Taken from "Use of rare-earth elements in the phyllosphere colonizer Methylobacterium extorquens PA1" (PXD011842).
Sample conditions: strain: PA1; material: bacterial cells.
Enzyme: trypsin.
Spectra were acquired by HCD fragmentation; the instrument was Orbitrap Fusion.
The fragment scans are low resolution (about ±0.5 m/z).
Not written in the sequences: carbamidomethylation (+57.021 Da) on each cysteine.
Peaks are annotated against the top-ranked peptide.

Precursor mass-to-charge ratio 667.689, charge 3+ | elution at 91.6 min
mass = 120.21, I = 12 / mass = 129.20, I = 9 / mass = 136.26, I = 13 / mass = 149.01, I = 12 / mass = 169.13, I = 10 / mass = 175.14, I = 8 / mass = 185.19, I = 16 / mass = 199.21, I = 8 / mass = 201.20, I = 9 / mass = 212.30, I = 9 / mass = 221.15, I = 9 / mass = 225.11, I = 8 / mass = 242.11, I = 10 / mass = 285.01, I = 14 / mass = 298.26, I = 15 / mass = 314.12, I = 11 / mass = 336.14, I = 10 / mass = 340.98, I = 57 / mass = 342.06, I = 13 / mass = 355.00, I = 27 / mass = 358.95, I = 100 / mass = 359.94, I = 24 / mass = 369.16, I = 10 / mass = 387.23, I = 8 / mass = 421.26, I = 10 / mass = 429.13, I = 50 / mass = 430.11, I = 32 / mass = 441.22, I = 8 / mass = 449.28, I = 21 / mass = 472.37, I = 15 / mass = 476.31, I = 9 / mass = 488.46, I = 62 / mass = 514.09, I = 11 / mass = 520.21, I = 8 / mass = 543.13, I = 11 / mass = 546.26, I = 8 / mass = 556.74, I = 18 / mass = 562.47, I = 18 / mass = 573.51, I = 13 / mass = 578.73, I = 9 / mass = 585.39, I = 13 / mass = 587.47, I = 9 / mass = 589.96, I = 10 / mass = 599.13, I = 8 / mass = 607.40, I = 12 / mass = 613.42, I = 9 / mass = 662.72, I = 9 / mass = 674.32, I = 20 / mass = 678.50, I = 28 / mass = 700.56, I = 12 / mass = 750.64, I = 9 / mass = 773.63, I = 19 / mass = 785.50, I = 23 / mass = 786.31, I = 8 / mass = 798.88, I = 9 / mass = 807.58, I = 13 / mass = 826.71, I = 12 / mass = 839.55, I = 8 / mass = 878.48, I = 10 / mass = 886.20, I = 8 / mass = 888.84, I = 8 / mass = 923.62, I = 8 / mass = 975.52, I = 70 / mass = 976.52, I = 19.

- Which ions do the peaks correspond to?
  175.14 = y1, 476.31 = y4, 607.40 = y5, 678.50 = y6, 878.48 = y8, 975.52 = y9, 488.46 = y9²⁺, 199.21 = b2, 472.37 = b4, 585.39 = b5, 785.50 = b7, 514.09 = b9²⁺, 562.47 = b10²⁺, 786.31 = b7+i, 976.52 = y9+i

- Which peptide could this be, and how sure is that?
    VVCLIAELQPAEAMSTLR (prob. 99%)

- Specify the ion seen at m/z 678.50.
  The peak at m/z 678.50 is the ion y6, which here means the last 6 residues (AMSTLR), charge 1+.